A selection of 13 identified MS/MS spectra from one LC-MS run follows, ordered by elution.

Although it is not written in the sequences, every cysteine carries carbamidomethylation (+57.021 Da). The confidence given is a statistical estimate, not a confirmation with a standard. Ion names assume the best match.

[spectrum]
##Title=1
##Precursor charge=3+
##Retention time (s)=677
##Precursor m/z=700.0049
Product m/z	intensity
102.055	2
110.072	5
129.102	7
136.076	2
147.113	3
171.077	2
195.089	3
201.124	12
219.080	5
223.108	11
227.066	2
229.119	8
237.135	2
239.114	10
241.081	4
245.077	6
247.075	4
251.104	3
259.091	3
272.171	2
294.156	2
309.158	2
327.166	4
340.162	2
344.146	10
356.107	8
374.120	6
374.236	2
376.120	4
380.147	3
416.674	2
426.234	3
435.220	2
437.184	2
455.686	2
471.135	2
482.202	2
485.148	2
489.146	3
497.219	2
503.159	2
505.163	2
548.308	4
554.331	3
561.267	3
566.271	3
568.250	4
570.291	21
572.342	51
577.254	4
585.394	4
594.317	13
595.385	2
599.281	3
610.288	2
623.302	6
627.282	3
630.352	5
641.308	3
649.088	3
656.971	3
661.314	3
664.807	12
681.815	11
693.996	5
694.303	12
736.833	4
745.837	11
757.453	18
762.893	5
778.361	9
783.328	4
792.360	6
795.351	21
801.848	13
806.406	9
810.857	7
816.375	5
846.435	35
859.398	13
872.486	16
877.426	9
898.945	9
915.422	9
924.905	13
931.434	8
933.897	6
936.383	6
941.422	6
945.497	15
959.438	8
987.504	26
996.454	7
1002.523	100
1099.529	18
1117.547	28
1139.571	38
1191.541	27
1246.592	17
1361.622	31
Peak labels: 102.055: immonium E | 110.072: immonium H | 239.114: b_2+ | 272.171: y_2+ | 294.156: int HGV | 340.162: b_3+ | 568.250: b_12-H2O++ | 570.291: y_11++ | 577.254: b_12++ | 630.352: y_6+ | 661.314: b_14-H2O++ | 693.996: precursor-H2O+++ | 762.893: y_16++ | 806.406: y_17++ | 846.435: y_8+ | 931.434: a_10+ | 941.422: b_10-H2O+ | 945.497: y_9+ | 959.438: b_10+ | 1002.523: y_10+ | 1139.571: y_11+
Likeliest peptide: THTM(ox)SGGTGIHGVSETGVTPR [99%]

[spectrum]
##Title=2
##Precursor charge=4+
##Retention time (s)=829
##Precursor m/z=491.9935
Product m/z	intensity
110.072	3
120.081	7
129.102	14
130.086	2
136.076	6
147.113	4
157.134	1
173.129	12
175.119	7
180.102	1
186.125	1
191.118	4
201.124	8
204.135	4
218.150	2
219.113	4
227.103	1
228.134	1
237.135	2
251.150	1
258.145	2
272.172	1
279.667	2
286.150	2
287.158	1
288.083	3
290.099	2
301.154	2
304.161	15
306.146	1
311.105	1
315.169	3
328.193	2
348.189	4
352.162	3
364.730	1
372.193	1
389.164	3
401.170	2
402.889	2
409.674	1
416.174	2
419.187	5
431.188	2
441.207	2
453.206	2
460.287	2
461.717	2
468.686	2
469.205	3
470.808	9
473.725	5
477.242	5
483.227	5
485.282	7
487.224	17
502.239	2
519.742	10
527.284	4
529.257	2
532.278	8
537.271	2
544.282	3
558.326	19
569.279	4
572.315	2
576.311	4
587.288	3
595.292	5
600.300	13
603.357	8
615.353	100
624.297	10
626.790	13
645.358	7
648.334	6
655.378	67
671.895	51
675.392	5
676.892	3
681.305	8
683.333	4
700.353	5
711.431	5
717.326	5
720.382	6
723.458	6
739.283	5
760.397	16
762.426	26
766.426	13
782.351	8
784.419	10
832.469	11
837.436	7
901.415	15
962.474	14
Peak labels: 110.072: immonium H | 129.102: y_1-H2O+ | 130.086: y_1-NH3+ | 147.113: y_1+ | 186.125: y_2-H2O+ | 204.135: y_2+ | 315.169: b_3+ | 348.189: b_7-H2O++ | 372.193: b_4+ | 469.205: b_5-H2O+ | 519.742: y_9++ | 569.279: y_10++ | 600.300: b_6+ | 626.790: y_11++ | 683.333: y_12++ | 901.415: y_8+
Likeliest peptide: AKDGDLLDVHHDM(ox)NALGK [90%]

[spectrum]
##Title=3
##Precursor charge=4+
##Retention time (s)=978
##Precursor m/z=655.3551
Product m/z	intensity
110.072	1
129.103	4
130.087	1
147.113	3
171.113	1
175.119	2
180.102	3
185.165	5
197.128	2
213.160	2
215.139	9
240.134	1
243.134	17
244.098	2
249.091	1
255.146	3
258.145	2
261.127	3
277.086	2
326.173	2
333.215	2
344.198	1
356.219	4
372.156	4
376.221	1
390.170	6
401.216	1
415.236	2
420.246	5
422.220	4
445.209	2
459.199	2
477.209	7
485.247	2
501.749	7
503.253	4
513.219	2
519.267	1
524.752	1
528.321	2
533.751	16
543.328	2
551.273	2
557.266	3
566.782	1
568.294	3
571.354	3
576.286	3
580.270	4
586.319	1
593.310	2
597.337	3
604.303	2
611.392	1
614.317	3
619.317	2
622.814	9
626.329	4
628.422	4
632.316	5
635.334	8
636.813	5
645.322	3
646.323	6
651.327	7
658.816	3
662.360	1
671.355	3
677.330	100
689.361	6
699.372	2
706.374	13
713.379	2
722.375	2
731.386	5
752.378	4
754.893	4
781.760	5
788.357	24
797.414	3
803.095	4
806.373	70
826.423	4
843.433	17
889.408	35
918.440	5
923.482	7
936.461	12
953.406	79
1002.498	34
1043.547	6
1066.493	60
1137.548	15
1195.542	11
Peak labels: 110.072: immonium H | 129.103: y_1-H2O+ | 130.087: y_1-NH3+ | 147.113: y_1+ | 180.102: y_3-NH3++ | 185.165: a_2+ | 213.160: b_2+ | 258.145: y_2-NH3+ | 376.221: y_3+ | 422.220: y_8++ | 614.317: y_12-CH4SO++ | 635.334: y_6+ | 646.323: y_12++ | 706.374: y_7+ | 722.375: y_14-H2O++ | 843.433: y_8+ | 1043.547: y_10+
Likeliest peptide: VINEKFGIKQGLM(ox)TTVHASTATQK [90%]
Likely interfering peptide: LEIM(ox)EPCSSVK [z=2] - 243.134: b_2+ | 333.215: y_3+ | 356.219: b_3+ | 420.246: y_4+ | 503.253: b_4+ | 677.330: y_6+ | 806.373: y_7+ | 953.406: y_8+ | 1066.493: y_9+ | 1195.542: y_10+

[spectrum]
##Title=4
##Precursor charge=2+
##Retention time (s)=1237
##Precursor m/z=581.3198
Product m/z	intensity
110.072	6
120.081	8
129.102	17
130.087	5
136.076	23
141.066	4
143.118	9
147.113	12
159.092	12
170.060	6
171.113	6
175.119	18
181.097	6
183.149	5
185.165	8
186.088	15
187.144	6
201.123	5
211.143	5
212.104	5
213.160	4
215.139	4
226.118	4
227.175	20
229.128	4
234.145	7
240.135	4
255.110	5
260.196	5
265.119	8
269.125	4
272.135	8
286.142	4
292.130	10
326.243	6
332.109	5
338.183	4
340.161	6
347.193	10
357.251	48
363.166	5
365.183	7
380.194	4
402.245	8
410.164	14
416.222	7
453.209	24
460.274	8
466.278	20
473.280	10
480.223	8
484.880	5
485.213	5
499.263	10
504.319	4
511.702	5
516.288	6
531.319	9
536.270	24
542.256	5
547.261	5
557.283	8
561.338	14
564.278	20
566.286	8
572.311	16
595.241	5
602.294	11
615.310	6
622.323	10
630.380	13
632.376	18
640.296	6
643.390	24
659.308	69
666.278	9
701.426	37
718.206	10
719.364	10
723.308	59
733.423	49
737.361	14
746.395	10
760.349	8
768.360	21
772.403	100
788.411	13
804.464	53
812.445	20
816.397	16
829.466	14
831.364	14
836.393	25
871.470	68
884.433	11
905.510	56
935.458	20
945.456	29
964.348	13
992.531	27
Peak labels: 175.119: y_1+ | 227.175: b_2+ | 326.243: b_3+ | 416.222: y_4-CH4SO+ | 480.223: y_4+ | 572.311: precursor-H2O++ | 659.308: y_7-CH4SO+ | 666.278: y_6+ | 723.308: y_7+ | 836.393: y_8+ | 935.458: y_9+
Likeliest peptide: ILVIGADAM(ox)SR [90%]

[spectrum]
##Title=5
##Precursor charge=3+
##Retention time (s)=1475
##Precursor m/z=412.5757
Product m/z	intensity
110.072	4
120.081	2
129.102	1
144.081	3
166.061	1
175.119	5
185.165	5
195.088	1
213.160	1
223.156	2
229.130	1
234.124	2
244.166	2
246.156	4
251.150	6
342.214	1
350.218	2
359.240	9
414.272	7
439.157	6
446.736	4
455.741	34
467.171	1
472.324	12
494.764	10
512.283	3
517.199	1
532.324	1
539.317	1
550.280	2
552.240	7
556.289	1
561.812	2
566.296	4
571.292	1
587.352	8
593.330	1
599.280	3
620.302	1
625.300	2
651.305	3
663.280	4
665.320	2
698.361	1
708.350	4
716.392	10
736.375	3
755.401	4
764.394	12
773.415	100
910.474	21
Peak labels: 110.072: immonium H | 175.119: y_1+ | 185.165: a_2+ | 195.088: int HG | 213.160: b_2+ | 223.156: int LH-CO | 229.130: y_2-NH3+ | 246.156: y_2+ | 251.150: int LH | 342.214: y_3-NH3+ | 350.218: int VLH | 359.240: y_3+ | 439.157: int HGED | 446.736: y_8-H2O++ | 455.741: y_8++ | 472.324: y_4+ | 512.283: y_9++ | 561.812: y_10++ | 587.352: y_5+ | 716.392: y_6+ | 755.401: y_7-H2O+ | 764.394: b_7+ | 773.415: y_7+ | 910.474: y_8+
Likeliest peptide: LVLHGEDLLAR [99%]

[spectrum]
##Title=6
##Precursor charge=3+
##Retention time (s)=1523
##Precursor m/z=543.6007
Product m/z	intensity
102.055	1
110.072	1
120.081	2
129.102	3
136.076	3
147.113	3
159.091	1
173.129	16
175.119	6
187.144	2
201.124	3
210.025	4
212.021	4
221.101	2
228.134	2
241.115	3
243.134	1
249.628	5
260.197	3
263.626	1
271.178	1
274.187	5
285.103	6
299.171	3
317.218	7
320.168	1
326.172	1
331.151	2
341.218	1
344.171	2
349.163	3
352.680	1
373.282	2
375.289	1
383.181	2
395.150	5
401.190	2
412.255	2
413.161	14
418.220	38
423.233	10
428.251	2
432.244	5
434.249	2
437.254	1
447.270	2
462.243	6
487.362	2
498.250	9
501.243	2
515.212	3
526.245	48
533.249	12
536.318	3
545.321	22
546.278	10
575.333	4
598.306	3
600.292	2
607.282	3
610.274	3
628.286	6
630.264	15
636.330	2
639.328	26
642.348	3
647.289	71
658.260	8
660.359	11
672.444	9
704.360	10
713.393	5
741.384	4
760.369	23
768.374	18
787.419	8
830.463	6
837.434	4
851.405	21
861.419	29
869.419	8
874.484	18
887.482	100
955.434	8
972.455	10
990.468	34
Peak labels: 102.055: immonium E | 110.072: immonium H | 159.091: immonium W | 175.119: y_1+ | 221.101: b_2-CH4SO+ | 228.134: int IN | 243.134: int IE | 263.626: b_4++ | 285.103: b_2+ | 320.168: b_5++ | 344.171: y_2-NH3+ | 349.163: b_3-CH4SO+ | 395.150: b_3-H2O+ | 401.190: y_3-NH3+ | 413.161: b_3+ | 418.220: y_3+ | 462.243: b_4-CH4SO+ | 498.250: a_4+ | 526.245: b_4+ | 533.249: y_4+ | 575.333: b_5-CH4SO+ | 630.264: y_5-NH3+ | 639.328: b_5+ | 647.289: y_5+ | 760.369: y_6+ | 768.374: b_6+ | 851.405: b_7-H2O+ | 861.419: y_7+ | 869.419: b_7+ | 972.455: y_8-H2O+ | 990.468: y_8+
Likeliest peptide: HM(ox)QIIETINDGWR [99%]

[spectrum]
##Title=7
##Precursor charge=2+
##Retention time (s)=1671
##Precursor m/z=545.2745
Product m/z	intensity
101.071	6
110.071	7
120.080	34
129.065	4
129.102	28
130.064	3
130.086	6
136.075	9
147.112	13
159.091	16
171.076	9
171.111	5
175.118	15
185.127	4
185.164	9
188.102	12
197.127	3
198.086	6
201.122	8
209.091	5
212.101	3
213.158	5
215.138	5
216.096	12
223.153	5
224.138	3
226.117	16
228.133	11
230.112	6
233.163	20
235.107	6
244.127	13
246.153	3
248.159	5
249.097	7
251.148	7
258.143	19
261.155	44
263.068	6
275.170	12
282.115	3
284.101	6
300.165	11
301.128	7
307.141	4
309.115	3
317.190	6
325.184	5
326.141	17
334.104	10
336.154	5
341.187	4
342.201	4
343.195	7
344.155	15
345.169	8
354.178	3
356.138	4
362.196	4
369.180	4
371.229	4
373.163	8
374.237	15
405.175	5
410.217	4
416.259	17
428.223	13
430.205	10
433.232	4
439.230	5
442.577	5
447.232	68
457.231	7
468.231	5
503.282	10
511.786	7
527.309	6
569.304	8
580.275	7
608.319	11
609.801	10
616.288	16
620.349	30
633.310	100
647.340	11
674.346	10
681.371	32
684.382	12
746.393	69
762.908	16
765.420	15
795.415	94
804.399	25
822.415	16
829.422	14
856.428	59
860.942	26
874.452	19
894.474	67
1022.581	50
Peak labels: 101.071: immonium Q | 129.102: y_1-H2O+ | 130.086: y_1-NH3+ | 147.112: y_1+ | 159.091: immonium W | 188.102: a_2+ | 198.086: b_2-H2O+ | 216.096: b_2+ | 244.127: y_2-NH3+ | 261.155: y_2+ | 325.184: int TQL-H2O | 326.141: b_3-H2O+ | 343.195: int TQL | 344.155: b_3+ | 430.205: y_3-NH3+ | 439.230: b_4-H2O+ | 447.232: y_3+ | 616.288: y_4-NH3+ | 633.310: y_4+ | 746.393: y_5+ | 874.452: y_6+
Likeliest peptide: NTQLWWNK [99%]

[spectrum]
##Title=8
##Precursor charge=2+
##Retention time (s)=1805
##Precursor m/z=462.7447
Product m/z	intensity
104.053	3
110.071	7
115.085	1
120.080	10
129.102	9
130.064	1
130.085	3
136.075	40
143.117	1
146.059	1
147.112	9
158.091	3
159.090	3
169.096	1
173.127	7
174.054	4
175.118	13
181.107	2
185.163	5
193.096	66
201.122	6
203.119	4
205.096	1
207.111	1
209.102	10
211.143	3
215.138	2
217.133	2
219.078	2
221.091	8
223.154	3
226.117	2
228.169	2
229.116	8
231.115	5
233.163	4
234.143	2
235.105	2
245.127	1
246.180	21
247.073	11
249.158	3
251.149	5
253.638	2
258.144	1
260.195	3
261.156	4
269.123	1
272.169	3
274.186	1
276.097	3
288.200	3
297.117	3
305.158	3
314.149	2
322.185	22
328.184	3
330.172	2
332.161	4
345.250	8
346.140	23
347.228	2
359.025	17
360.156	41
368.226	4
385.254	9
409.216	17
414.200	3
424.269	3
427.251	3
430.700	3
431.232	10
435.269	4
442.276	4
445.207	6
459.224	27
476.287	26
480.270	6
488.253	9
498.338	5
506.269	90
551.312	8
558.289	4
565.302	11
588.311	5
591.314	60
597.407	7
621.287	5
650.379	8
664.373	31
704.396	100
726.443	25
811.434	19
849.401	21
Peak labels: 104.053: immonium M | 129.102: y_1-H2O+ | 130.085: y_1-NH3+ | 136.075: immonium Y | 147.112: y_1+ | 193.096: a_2+ | 221.091: b_2+ | 228.169: y_2-H2O+ | 246.180: y_2+ | 345.250: y_3+ | 346.140: int DMV | 360.156: int LDM | 445.207: int DMVV | 459.224: int LDMV | 476.287: y_4+ | 591.314: y_5+ | 704.396: y_6+
Likeliest peptide: GYLDMVVK [99%]

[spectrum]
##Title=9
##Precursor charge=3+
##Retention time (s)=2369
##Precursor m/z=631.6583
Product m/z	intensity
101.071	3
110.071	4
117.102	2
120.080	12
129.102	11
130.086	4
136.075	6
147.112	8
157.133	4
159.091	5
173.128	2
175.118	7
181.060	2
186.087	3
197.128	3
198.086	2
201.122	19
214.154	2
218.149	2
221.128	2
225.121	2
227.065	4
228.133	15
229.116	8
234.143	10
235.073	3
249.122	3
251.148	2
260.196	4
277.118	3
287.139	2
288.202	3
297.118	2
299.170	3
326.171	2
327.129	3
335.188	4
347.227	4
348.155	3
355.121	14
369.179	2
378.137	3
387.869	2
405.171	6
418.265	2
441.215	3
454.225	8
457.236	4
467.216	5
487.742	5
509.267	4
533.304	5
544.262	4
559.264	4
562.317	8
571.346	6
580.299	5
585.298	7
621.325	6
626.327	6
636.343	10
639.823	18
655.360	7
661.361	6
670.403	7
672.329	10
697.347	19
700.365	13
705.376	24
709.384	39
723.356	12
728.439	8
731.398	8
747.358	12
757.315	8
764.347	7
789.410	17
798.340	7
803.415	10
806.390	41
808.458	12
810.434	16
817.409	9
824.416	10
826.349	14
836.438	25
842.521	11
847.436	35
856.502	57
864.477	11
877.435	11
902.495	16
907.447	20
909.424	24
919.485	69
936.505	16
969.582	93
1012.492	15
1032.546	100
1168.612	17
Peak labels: 101.071: immonium Q | 120.080: immonium F | 129.102: y_1-H2O+ | 130.086: y_1-NH3+ | 147.112: y_1+ | 159.091: y_3-H2O++ | 234.143: y_2+ | 326.171: b_3+ | 335.188: y_3+ | 562.317: y_5+ | 709.384: y_6+ | 808.458: y_7+ | 826.349: b_8-H2O+ | 919.485: y_8-NH3+ | 936.505: y_8+
Likeliest peptide: LPDSTNESLQVFNLTSK [99%]

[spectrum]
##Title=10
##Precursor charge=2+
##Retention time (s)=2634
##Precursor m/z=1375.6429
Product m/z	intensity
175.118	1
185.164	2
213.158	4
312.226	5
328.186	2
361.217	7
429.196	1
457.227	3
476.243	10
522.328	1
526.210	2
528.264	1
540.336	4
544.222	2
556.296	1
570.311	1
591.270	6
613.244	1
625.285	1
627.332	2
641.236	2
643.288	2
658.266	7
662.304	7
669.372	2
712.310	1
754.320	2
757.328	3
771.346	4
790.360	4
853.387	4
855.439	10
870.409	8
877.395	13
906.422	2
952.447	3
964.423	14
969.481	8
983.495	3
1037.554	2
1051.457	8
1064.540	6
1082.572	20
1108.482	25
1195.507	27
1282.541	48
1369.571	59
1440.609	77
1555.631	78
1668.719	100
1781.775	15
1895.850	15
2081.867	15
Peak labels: 175.118: y_1+ | 185.164: a_2+ | 213.158: b_2+ | 312.226: b_3+ | 328.186: int VLD | 361.217: y_3+ | 429.196: int LDEA | 457.227: int VLDE | 476.243: y_4+ | 522.328: b_5-H2O+ | 540.336: b_5+ | 591.270: y_5+ | 662.304: y_6+ | 669.372: b_6+ | 790.360: y_7+ | 855.439: b_8+ | 877.395: y_8+ | 952.447: b_9-NH3+ | 964.423: y_9+ | 969.481: b_9+ | 1051.457: y_10+ | 1082.572: b_10+ | 1108.482: y_11+ | 1195.507: y_12+ | 1282.541: y_13+ | 1369.571: y_14+ | 1440.609: y_15+ | 1555.631: y_16+ | 1668.719: y_17+ | 1895.850: y_19+
Likeliest peptide: VIVLDEADNILDASSSGSSSQADDSVR [99%]

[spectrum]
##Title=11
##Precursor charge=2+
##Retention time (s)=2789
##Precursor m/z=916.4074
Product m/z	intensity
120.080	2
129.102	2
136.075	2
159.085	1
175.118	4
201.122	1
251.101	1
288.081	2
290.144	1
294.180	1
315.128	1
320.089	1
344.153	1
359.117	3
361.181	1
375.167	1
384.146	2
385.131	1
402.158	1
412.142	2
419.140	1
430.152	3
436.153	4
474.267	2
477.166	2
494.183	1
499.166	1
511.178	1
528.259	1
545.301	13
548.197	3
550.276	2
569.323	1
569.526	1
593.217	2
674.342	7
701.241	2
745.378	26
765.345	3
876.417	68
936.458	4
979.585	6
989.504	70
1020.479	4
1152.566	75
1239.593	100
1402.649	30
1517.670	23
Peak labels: 136.075: immonium Y | 175.118: y_1+ | 251.101: int YS | 288.081: int GDD | 290.144: y_2+ | 315.128: b_4+ | 344.153: y_3-NH3+ | 359.117: int AGDD | 361.181: y_3+ | 402.158: a_5+ | 412.142: b_5-H2O+ | 430.152: b_5+ | 474.267: y_4+ | 545.301: y_5+ | 593.217: b_6+ | 674.342: y_6+ | 745.378: y_7+ | 876.417: y_8+ | 989.504: y_9+ | 1152.566: y_10+ | 1239.593: y_11+ | 1402.649: y_12+
Likeliest peptide: AAGDDYSYIMAEALADR [99%]

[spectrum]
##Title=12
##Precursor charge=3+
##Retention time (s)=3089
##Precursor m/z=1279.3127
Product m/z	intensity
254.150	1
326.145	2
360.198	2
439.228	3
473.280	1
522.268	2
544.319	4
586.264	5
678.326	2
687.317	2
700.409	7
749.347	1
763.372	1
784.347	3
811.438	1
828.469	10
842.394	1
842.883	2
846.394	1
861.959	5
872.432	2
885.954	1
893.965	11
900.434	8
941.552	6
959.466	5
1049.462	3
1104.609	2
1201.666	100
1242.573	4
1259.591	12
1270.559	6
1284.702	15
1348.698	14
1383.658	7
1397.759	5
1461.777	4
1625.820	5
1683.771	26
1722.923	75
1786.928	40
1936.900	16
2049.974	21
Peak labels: 254.150: int PVG | 326.145: int PNN | 360.198: y_3+ | 439.228: int IPNN | 473.280: y_4+ | 544.319: y_5+ | 586.264: int PNNLM(ox) | 700.409: y_7+ | 763.372: b_7+ | 811.438: y_8-NH3+ | 828.469: y_8+ | 842.394: b_16++ | 893.965: y_16++ | 900.434: b_8+ | 941.552: y_9+ | 1104.609: y_10+ | 1201.666: y_11+ | 1284.702: y_12-CH4SO+ | 1348.698: y_12+ | 1383.658: b_13+ | 1461.777: y_13+ | 1683.771: b_16+ | 1722.923: y_16-CH4SO+ | 1786.928: y_16+ | 1936.900: b_19+ | 2049.974: b_20+
Likeliest peptide: YFNPIGAHPSGEIGENPVGIPNNLM(ox)PYIQGVALGQR [90%]

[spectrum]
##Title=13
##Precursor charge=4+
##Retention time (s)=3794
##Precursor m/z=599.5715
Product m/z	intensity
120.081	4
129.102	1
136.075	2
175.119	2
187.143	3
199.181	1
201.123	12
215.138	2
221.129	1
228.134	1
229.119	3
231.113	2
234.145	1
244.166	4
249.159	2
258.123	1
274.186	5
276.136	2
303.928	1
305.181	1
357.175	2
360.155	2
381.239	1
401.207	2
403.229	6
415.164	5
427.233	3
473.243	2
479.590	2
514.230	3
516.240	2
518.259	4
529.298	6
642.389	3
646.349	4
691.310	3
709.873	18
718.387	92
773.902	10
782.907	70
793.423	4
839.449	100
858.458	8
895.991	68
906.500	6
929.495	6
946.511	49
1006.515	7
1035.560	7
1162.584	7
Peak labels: 120.081: immonium F | 175.119: y_1+ | 187.143: int TL-CO | 201.123: a_2+ | 215.138: int TL | 229.119: b_2+ | 274.186: y_2+ | 276.136: int QF | 357.175: b_3+ | 403.229: y_3+ | 518.259: y_4+ | 646.349: y_5+ | 709.873: y_11-NH3++ | 773.902: y_12-H2O++ | 782.907: y_12++ | 793.423: y_6+ | 839.449: y_13++ | 895.991: y_14++ | 906.500: y_7+ | 946.511: y_15++
Likeliest peptide: DLQFTLIEPFRELFKDEVR [99%]

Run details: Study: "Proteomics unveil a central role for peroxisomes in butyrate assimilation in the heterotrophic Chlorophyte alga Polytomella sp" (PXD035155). The origin of the sample is Polytomella sp. SAG 198.80. The sample: strain: SAG 198.80; material: cells; medium: HAP medium with acetate (1 gC/L); time: exponential growth phase. The proteins were cleaved with trypsin. Instrument used: Q Exactive HF.